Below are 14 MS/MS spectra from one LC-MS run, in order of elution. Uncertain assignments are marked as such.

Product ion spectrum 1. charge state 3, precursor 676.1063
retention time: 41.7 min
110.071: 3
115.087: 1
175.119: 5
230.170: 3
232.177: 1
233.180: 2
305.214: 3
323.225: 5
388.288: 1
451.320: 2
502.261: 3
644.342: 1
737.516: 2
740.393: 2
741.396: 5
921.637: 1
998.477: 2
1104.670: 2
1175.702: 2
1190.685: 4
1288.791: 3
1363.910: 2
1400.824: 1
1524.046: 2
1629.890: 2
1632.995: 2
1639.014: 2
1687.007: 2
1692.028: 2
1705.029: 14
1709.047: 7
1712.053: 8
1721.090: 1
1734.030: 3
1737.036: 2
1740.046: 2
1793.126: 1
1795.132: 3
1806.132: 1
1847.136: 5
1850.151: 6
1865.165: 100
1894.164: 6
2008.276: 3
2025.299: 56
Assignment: (+304.21)-K(+304.21)LAGLK(+304.21)PTER via the M+1 peak
Assignment confidence: fairly high, 90%
Marked peaks: [(175.119, "y1"), (305.214, "intact tag"), (502.261, "y4"), (737.516, "b1"), (921.637, "b3"), (1104.670, "y7"), (1175.702, "y8"), (1288.791, "y9"), (1524.046, "b6"), (2025.299, "p")]

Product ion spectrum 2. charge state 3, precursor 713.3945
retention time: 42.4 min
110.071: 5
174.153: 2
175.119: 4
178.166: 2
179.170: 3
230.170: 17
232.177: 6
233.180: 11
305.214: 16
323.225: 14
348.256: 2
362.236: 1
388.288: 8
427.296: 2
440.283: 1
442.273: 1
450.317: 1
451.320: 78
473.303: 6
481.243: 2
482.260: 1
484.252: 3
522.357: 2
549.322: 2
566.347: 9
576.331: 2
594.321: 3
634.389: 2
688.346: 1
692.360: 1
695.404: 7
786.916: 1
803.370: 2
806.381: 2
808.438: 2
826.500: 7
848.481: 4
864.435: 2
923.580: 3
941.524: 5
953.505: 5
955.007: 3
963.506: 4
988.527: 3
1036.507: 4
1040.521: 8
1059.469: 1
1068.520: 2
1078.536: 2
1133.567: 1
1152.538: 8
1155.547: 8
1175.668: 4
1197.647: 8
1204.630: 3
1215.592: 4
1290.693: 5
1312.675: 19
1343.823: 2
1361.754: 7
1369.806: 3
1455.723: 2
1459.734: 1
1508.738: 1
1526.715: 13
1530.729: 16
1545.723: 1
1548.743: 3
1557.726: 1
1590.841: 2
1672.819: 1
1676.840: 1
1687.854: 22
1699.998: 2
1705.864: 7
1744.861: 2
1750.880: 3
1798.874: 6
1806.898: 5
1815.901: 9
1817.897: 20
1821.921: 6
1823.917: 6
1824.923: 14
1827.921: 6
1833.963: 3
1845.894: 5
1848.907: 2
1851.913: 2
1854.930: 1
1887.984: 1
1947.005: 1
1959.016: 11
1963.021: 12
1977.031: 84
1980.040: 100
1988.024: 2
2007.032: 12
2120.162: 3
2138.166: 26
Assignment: (+304.21)-GK(+304.21)EHDDIFDK(+304.21) and a sodium ion in place of a proton (+21.982 Da), position not fixed by the fragments
Assignment confidence: fairly high, 90%
Marked peaks: [(110.071, "imm H"), (305.214, "intact tag"), (362.236, "b1"), (451.320, "y1"), (482.260, "y5++"), (549.322, "y2-NH3"), (566.347, "y2"), (695.404, "y3-H2O"), (786.916, "b8++"), (826.500, "y4"), (923.580, "b3"), (963.506, "y5"), (1078.536, "y6"), (1175.668, "b5"), (1215.592, "y7"), (1312.675, "b6"), (1687.854, "b9"), (2138.166, "p")]

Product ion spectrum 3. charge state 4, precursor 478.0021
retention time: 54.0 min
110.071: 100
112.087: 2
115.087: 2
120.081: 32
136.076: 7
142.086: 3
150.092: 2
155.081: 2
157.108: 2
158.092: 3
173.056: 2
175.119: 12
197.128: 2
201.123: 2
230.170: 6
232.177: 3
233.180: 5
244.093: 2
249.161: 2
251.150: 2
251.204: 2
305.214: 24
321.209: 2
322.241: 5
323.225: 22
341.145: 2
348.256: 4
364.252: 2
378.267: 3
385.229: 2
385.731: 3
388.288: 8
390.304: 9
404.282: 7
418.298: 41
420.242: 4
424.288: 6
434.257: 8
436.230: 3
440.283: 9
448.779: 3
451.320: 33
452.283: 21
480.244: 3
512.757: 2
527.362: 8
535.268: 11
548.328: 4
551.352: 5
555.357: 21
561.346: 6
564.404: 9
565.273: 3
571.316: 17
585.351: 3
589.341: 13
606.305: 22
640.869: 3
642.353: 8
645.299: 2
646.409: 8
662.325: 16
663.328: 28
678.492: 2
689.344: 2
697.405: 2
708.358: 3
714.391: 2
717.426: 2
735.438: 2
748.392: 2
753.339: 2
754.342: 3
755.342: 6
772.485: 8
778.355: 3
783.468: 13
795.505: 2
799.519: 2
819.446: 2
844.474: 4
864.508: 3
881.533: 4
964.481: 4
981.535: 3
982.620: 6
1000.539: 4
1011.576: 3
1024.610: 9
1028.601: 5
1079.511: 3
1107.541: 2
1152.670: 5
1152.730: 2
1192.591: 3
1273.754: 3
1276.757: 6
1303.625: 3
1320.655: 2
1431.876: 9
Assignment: (+304.21)-FHQLDIDNPQSIR with a sodium ion in place of a proton (+21.982 Da); the site is not settled
Assignment confidence: medium, 75%
Marked peaks: [(110.071, "imm H"), (112.087, "imm R-NH3"), (120.081, "imm F"), (157.108, "y1-H2O"), (158.092, "y1-NH3"), (175.119, "y1"), (305.214, "intact tag"), (424.288, "a1"), (452.283, "b1"), (561.346, "a2"), (589.341, "b2"), (714.391, "y6"), (964.481, "y8"), (1079.511, "y9"), (1192.591, "y10"), (1303.625, "y11-NH3"), (1320.655, "y11")]

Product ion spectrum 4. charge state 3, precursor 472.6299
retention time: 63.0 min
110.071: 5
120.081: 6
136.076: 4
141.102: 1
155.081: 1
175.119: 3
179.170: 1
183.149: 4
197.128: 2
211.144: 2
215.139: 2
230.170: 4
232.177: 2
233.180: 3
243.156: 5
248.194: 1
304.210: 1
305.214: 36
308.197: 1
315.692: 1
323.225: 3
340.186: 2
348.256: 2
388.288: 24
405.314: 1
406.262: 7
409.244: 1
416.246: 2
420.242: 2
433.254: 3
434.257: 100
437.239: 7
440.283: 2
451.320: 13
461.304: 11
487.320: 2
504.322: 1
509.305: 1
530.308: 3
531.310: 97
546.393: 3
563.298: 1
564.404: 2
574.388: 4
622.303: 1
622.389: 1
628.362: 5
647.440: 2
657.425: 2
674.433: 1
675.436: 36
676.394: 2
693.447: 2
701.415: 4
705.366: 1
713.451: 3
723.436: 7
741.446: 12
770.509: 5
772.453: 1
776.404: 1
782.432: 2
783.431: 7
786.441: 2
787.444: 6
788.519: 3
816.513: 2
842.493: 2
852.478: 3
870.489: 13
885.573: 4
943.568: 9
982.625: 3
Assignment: (+304.21)-EPPLE(-18.01)LK(+304.21)
Assignment confidence: medium, 75%
Marked peaks: [(183.149, "PL-CO internal"), (211.144, "PL internal"), (305.214, "intact tag"), (308.197, "PPL internal"), (406.262, "a1"), (434.257, "b1"), (451.320, "y1"), (531.310, "b2"), (546.393, "y2-H2O"), (564.404, "y2"), (628.362, "b3"), (657.425, "y3-H2O"), (675.436, "y3"), (713.451, "a4"), (723.436, "b4-H2O"), (741.446, "b4"), (770.509, "y4-H2O"), (788.519, "y4"), (852.478, "b5"), (885.573, "y5"), (982.625, "y6")]

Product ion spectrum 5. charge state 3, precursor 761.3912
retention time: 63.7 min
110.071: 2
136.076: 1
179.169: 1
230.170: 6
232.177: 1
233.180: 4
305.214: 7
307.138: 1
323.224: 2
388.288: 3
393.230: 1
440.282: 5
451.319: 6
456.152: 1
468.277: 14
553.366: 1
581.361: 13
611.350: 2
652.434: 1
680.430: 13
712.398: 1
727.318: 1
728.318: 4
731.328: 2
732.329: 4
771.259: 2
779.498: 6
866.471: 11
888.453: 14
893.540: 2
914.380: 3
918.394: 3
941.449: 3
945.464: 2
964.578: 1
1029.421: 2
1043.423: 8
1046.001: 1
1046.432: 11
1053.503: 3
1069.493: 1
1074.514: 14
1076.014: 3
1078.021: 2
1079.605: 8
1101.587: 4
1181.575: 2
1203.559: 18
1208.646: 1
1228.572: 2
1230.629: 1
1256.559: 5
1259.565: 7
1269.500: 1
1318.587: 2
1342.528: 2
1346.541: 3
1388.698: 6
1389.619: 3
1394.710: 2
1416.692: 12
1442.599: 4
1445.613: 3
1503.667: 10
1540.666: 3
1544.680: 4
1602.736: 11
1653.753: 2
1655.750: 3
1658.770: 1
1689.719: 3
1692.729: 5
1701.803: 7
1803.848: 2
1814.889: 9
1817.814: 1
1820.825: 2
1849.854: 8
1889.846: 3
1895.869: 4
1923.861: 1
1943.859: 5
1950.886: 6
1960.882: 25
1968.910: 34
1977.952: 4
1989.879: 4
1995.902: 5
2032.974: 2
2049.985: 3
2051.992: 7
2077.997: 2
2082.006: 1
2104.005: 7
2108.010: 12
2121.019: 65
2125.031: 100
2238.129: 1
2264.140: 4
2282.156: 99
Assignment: (+304.21)-YLVVNADEGEPGTC(+57.02)K(+304.21) and a sodium ion in place of a proton (+21.982 Da), position not fixed by the fragments
Assignment confidence: fairly high, 90%
Marked peaks: [(136.076, "imm Y"), (305.214, "intact tag"), (440.282, "a1"), (451.319, "y1"), (468.277, "b1"), (553.366, "a2"), (581.361, "b2"), (611.350, "y2"), (652.434, "a3"), (680.430, "b3"), (712.398, "y3"), (779.498, "b4"), (866.471, "y5"), (893.540, "b5"), (964.578, "b6"), (1074.514, "y7"), (1079.605, "b7"), (1203.559, "y8"), (1208.646, "b8"), (1318.587, "y9"), (1388.698, "a10"), (1389.619, "y10"), (1416.692, "b10"), (1503.667, "y11"), (1602.736, "y12"), (1701.803, "y13"), (1814.889, "y14"), (2282.156, "p")]

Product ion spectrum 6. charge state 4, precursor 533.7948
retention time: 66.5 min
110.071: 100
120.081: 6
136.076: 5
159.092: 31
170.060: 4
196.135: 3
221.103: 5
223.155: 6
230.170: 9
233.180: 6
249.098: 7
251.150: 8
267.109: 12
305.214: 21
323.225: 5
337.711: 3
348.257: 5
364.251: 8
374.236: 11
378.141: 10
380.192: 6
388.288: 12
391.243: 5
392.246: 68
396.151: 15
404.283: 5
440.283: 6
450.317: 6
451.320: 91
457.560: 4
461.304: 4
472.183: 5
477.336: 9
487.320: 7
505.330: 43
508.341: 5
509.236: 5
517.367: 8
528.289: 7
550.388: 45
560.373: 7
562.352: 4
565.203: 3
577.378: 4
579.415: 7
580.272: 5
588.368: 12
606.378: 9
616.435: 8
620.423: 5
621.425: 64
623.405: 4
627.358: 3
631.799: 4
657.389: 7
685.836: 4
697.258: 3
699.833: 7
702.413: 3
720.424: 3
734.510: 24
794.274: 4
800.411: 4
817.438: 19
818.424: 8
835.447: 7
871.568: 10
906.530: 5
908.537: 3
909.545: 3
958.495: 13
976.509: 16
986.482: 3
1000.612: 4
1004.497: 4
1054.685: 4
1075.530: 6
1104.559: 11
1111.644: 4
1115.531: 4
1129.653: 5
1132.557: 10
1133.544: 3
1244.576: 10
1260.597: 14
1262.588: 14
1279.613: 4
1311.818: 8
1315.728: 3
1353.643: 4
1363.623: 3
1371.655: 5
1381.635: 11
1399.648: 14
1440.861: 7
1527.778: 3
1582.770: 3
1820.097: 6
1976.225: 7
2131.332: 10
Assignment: (+304.21)-SLTND(-18.01)WEEHLAVK(+304.21)
Assignment confidence: fairly high, 85%
Marked peaks: [(110.071, "imm H"), (159.092, "imm W"), (223.155, "HL-CO internal"), (249.098, "EH-H2O internal"), (251.150, "HL internal"), (267.109, "EH internal"), (305.214, "intact tag"), (364.251, "a1"), (378.141, "EEH-H2O internal"), (380.192, "EHL internal"), (392.246, "b1"), (396.151, "EEH internal"), (451.320, "y1"), (477.336, "a2"), (487.320, "b2-H2O"), (505.330, "b2"), (509.236, "EEHL internal"), (550.388, "y2"), (588.368, "b3-H2O"), (606.378, "b3"), (621.425, "y3"), (699.833, "b9++"), (702.413, "b4-H2O"), (720.424, "b4"), (734.510, "y4"), (800.411, "b5-NH3"), (817.438, "b5"), (871.568, "y5"), (986.482, "b6-NH3"), (1000.612, "y6"), (1104.559, "a7"), (1111.644, "y7-H2O"), (1115.531, "b7-NH3"), (1129.653, "y7"), (1132.557, "b7"), (1244.576, "b8-NH3"), (1315.728, "y8"), (1381.635, "b9-NH3"), (1582.770, "b11")]

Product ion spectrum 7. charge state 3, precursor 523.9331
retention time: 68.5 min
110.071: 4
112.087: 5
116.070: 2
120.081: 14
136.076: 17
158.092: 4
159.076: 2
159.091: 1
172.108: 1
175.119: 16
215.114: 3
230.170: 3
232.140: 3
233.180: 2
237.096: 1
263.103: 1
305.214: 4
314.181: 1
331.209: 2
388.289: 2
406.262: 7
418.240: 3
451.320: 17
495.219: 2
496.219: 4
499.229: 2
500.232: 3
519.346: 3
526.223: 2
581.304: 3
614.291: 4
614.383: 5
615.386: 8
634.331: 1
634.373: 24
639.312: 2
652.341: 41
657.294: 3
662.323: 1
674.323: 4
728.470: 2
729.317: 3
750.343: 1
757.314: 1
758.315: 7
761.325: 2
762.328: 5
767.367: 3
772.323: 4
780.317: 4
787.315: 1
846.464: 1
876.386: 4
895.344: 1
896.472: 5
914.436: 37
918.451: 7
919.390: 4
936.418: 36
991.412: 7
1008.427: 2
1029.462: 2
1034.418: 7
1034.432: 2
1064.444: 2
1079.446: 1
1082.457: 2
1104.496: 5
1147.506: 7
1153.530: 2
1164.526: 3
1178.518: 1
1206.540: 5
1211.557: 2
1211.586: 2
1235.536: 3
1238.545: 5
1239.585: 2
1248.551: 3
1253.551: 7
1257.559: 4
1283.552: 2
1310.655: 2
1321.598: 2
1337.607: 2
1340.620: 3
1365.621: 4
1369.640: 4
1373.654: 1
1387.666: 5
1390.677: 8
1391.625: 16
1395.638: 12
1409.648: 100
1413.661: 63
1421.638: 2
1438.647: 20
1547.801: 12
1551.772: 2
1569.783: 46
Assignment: (+304.21)-TIDFDAYSVGR plus a sodium ion in place of a proton (+21.982 Da), site not determined
Assignment confidence: fairly high, 90%
Marked peaks: [(112.087, "imm R-NH3"), (120.081, "imm F"), (136.076, "imm Y"), (158.092, "y1-NH3"), (175.119, "y1"), (215.114, "y2-NH3"), (232.140, "y2"), (305.214, "intact tag"), (314.181, "y3-NH3"), (331.209, "y3"), (406.262, "b1"), (418.240, "y4"), (519.346, "b2"), (526.223, "y9++"), (581.304, "y5"), (634.331, "y6-H2O"), (634.373, "b3"), (652.341, "y6"), (772.323, "y7-NH3"), (918.451, "b5"), (919.390, "y8-NH3"), (936.418, "y8"), (1034.418, "y9-NH3"), (1147.506, "y10-NH3"), (1164.526, "y10"), (1211.586, "a8"), (1239.585, "b8"), (1569.783, "p")]

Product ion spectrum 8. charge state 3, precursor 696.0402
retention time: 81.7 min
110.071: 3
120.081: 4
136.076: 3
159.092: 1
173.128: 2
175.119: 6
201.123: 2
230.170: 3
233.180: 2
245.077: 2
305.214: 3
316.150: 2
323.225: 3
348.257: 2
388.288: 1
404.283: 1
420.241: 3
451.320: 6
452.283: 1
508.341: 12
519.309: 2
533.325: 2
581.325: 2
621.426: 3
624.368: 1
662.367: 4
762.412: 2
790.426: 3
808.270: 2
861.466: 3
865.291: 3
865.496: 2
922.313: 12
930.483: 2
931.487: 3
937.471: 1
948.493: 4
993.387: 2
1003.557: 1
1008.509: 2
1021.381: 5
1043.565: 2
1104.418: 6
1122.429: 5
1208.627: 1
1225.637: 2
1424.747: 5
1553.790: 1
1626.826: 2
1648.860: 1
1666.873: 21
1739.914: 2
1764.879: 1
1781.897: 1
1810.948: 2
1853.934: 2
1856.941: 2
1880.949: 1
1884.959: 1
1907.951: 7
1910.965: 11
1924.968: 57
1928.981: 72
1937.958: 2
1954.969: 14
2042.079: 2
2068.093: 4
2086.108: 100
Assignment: unassigned

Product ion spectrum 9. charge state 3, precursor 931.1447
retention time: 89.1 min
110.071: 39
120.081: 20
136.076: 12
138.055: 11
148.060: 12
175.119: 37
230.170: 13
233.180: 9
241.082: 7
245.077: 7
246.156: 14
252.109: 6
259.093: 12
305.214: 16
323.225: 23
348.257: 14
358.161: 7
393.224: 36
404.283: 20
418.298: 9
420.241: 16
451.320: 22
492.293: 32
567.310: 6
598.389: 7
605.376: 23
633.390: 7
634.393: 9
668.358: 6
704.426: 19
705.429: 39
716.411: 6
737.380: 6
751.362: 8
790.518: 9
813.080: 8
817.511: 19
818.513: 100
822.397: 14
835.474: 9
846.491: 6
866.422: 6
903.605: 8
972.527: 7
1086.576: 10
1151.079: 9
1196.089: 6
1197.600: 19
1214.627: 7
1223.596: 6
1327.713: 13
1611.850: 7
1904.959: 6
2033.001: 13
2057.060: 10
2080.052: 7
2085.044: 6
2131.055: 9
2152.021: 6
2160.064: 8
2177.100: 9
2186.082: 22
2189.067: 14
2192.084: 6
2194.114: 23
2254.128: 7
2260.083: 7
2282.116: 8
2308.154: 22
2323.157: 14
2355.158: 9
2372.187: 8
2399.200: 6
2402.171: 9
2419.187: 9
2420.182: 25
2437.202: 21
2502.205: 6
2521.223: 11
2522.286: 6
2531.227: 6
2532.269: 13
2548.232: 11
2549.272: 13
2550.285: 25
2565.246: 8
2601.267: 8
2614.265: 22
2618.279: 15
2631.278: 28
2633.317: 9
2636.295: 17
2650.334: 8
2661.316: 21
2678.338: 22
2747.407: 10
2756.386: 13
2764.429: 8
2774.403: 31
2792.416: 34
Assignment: (+304.21)-DFTS(-18.01)EQIDEILQNHTEIVFAR
Assignment confidence: very low, 30%
Runners-up: (+304.21)-DFTSEQID(-18.01)EILQNHTEIVFAR (very low, 20%); (+304.21)-DFTSE(-18.01)QIDEILQNHTEIVFAR (very low, 20%); (+304.21)-DFTSEQIDE(-18.01)ILQNHTEIVFAR (very low, 15%)
Marked peaks under the best match: [(110.071, "imm H"), (120.081, "imm F"), (175.119, "y1"), (246.156, "y2"), (305.214, "intact tag"), (358.161, "IDE internal"), (393.224, "y3"), (420.241, "b1"), (492.293, "y4"), (567.310, "b2"), (605.376, "y5"), (668.358, "b3"), (716.411, "y6-H2O"), (737.380, "b4"), (835.474, "y7"), (866.422, "b5"), (972.527, "y8"), (1086.576, "y9"), (1197.600, "y10-NH3"), (1214.627, "y10"), (1327.713, "y11"), (2282.116, "b17-H2O"), (2355.158, "y20-NH3"), (2372.187, "y20"), (2399.200, "b18")]

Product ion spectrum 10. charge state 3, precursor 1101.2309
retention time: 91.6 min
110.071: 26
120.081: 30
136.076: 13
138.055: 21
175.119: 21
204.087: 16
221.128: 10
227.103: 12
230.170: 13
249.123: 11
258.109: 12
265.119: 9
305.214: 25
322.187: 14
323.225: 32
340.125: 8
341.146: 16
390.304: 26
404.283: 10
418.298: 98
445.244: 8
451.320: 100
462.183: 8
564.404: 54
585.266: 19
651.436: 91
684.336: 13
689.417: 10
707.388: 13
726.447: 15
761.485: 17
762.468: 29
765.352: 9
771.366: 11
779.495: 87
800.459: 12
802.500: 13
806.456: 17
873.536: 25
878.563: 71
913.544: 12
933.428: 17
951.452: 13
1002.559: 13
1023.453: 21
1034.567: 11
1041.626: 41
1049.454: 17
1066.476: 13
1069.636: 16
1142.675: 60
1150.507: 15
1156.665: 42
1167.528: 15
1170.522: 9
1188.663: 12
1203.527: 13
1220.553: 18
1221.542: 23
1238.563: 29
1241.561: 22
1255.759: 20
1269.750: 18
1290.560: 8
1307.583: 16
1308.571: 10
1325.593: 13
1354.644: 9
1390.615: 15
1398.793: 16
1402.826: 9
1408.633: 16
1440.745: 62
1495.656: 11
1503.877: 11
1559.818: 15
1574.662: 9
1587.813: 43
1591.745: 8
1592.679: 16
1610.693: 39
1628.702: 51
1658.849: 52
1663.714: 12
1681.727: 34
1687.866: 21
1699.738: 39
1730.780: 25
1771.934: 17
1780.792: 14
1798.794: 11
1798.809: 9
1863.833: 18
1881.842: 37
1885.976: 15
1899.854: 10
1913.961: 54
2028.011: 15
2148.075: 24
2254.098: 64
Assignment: QELEQHSVDTASTSDAVTFITYVQSLK(+304.21)
Assignment confidence: high, 99%
Marked peaks: [(110.071, "imm H"), (120.081, "imm F"), (136.076, "imm Y"), (221.128, "TF-CO internal"), (249.123, "TF internal"), (258.109, "b2"), (265.119, "TY internal"), (305.214, "intact tag"), (451.320, "y1"), (564.404, "y2"), (651.436, "y3"), (761.485, "y4-H2O"), (762.468, "y4-NH3"), (765.352, "b6"), (779.495, "y4"), (878.563, "y5"), (951.452, "b8"), (1041.626, "y6"), (1049.454, "b9-NH3"), (1066.476, "b9"), (1142.675, "y7"), (1150.507, "b10-NH3"), (1167.528, "b10"), (1220.553, "b11-H2O"), (1221.542, "b11-NH3"), (1238.563, "b11"), (1255.759, "y8"), (1307.583, "b12-H2O"), (1308.571, "b12-NH3"), (1325.593, "b12"), (1402.826, "y9"), (1408.633, "b13-H2O"), (1495.656, "b14-H2O"), (1503.877, "y10"), (1610.693, "b15-H2O"), (1628.702, "b15"), (1681.727, "b16-H2O"), (1699.738, "b16"), (1780.792, "b17-H2O"), (1798.809, "b17"), (1881.842, "b18-H2O"), (1899.854, "b18")]

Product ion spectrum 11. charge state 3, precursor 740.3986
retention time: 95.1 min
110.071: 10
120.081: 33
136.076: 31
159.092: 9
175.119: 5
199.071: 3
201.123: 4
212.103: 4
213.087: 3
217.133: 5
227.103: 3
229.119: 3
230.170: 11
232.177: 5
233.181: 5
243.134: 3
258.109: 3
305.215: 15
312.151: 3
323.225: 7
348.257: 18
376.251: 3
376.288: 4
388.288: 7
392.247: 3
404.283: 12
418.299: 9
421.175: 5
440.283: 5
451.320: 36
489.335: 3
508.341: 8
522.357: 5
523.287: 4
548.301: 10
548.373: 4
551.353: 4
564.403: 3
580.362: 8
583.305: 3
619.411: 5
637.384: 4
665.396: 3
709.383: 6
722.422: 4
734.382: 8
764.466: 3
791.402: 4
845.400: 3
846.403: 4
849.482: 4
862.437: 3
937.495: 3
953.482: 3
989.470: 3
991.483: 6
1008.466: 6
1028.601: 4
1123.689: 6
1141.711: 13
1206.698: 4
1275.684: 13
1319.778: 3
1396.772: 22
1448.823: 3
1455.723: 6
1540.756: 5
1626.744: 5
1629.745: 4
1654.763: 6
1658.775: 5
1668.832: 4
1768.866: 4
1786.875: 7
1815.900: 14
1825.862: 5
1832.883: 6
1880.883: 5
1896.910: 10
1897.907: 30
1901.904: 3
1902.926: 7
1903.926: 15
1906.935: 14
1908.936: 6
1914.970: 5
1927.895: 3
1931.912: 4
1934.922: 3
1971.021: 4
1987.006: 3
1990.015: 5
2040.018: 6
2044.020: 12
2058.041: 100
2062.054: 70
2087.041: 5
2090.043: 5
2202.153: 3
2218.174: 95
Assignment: unassigned

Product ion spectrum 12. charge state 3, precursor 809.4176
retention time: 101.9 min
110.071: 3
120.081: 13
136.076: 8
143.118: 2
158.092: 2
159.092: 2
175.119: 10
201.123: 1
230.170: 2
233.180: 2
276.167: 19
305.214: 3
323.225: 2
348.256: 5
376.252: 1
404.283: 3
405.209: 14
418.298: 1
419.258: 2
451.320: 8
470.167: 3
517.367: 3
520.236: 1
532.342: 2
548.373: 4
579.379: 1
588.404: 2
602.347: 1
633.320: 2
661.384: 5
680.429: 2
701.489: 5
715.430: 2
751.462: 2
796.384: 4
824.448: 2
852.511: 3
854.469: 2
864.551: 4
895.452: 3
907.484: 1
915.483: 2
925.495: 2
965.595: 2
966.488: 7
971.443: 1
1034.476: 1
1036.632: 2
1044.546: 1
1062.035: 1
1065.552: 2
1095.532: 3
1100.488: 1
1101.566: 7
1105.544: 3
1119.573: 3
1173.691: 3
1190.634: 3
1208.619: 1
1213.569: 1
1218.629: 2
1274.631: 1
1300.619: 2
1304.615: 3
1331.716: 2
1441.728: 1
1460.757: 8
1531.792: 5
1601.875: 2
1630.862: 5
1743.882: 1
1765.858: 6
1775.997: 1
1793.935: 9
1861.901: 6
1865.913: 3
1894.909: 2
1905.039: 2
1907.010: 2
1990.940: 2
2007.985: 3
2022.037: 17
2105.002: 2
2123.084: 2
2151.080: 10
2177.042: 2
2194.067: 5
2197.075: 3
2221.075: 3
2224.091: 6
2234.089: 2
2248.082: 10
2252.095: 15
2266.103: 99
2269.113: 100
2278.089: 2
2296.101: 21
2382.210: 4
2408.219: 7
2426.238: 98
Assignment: unassigned

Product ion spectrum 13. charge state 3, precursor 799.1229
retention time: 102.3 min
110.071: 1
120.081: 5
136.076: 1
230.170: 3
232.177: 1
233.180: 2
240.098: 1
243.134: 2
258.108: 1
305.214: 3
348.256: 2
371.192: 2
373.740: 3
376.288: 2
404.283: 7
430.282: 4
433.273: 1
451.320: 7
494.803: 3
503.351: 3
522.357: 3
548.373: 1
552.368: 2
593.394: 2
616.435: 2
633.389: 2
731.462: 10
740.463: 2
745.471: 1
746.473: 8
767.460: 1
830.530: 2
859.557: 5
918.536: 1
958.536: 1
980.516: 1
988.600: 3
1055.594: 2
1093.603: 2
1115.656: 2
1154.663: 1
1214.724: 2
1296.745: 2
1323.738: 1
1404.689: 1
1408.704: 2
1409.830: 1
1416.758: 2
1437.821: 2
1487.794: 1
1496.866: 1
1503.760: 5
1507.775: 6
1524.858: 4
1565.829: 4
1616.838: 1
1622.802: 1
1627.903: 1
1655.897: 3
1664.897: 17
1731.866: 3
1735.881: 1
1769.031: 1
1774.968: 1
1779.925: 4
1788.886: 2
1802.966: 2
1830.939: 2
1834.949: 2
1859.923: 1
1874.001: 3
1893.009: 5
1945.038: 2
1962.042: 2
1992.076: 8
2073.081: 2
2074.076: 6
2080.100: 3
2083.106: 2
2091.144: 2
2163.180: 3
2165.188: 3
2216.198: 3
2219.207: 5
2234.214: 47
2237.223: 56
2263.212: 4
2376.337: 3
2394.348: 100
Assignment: unassigned

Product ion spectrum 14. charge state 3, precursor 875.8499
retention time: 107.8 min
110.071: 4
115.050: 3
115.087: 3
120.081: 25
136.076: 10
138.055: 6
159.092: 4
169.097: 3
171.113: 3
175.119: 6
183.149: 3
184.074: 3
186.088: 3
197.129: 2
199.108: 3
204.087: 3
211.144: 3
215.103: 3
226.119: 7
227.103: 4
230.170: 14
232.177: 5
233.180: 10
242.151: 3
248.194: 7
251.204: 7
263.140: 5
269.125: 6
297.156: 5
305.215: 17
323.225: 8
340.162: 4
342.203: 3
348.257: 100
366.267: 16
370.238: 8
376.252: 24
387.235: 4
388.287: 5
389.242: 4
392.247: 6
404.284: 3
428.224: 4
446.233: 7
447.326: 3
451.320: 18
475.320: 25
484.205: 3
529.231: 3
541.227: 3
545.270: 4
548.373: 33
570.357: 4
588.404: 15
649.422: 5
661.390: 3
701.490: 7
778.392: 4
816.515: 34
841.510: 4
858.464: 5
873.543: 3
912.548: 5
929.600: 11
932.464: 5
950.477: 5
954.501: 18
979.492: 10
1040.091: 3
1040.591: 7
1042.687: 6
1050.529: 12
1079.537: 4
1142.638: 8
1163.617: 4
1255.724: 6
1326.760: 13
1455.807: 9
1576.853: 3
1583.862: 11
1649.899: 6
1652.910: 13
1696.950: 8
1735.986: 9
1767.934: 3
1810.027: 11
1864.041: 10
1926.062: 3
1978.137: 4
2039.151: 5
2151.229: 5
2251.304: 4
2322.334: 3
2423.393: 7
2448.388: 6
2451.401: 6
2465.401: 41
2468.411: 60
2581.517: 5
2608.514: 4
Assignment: (+304.21)-AVILDLLQEALTEAGLTPK(+304.21) with a sodium ion in place of a proton (+21.982 Da) (unlocalised)
Assignment confidence: fairly high, 90%
Marked peaks: [(171.113, "GL internal"), (199.108, "TP internal"), (242.151, "LQ internal"), (305.215, "intact tag"), (342.203, "ILD internal"), (348.257, "a1"), (376.252, "b1"), (447.326, "a2"), (451.320, "y1"), (475.320, "b2"), (548.373, "y2"), (588.404, "b3"), (649.422, "y3"), (701.490, "b4"), (816.515, "b5"), (873.543, "y6-NH3"), (929.600, "b6"), (1042.687, "b7"), (1142.638, "y8"), (1255.724, "y9"), (1326.760, "y10"), (1455.807, "y11"), (1583.862, "y12"), (1696.950, "y13"), (1735.986, "b13"), (1810.027, "y14"), (1864.041, "b15"), (2151.229, "y17")]

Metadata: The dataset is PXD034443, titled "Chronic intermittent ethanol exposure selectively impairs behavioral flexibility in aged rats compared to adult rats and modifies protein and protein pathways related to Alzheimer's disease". Sample: Rattus norvegicus. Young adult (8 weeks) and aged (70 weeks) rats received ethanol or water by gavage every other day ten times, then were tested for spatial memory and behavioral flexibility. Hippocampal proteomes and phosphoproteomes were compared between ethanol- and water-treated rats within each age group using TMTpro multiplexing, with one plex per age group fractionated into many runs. Sample conditions: material: hippocampus; time: aged (70 weeks old at start); tmt mix: ethanol gavage and water gavage rats; fraction: 24. Cleaved with trypsin. Tandem mass spectra were obtained on Q Exactive HF.